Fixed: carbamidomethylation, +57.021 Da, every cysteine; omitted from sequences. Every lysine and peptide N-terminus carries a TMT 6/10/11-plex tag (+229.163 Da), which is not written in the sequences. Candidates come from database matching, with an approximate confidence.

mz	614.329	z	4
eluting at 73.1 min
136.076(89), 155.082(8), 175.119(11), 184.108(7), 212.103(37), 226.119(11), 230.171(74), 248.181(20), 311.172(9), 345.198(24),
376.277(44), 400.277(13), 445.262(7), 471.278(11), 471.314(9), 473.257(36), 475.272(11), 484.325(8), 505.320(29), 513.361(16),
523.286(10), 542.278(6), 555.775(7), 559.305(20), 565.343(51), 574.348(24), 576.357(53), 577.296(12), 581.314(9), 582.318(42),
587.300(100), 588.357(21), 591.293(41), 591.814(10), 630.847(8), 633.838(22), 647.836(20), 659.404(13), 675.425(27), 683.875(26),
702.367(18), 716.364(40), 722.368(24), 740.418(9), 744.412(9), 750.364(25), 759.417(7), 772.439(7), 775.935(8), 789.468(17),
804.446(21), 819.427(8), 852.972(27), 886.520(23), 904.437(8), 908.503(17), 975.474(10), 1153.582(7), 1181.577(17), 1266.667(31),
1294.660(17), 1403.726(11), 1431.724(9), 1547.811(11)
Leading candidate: no reliable match
Measured neutral mass: 2453.287 Da

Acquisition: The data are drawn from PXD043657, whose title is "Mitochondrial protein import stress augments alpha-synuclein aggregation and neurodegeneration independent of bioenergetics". The material is from Mus musculus. Sample details: material: spinal cord, Triton X-100 insoluble fraction; extract: 0.5% Triton X-100 insoluble fraction. Proteins were subjected to digestion with trypsin. These spectra were measured on Orbitrap Fusion Lumos.